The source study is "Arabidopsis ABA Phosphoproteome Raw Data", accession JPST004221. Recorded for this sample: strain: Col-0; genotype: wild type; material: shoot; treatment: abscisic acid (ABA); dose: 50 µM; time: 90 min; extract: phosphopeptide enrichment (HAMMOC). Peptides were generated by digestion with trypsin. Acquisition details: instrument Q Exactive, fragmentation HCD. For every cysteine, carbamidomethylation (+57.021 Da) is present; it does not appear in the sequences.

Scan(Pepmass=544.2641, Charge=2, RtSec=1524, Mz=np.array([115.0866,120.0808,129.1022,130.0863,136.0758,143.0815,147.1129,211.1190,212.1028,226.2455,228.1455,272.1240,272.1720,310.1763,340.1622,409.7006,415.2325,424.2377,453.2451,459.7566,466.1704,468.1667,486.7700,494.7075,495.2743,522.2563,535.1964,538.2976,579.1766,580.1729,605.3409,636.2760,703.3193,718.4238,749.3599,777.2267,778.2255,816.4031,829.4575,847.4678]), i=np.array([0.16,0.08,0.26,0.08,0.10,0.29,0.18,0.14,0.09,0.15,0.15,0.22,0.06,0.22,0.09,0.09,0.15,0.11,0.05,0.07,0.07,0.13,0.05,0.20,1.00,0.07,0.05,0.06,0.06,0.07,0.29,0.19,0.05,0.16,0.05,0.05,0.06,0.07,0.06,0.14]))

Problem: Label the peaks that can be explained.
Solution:
* 495.2743 = prec-H3PO4^2
* 143.0815 = b(2)
* 605.3409 = y(5)-H3PO4
* 129.1022 = y(1)-H2O
* 272.1240 = b(3)
* 147.1129 = y(1)
* 115.0866 = a(2)
* 718.4238 = y(6)-H3PO4
* 847.4678 = y(7)-H3PO4
* 424.2377 = y(7)-H3PO4^2
* 120.0808 = F immonium
* 130.0863 = y(1)-NH3
* 816.4031 = y(6)
* 459.7566 = y(8)-H3PO4^2
* 703.3193 = y(5)

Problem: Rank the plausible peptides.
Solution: AAEIFS[+79.9663]NKK
Match confidence: 0.99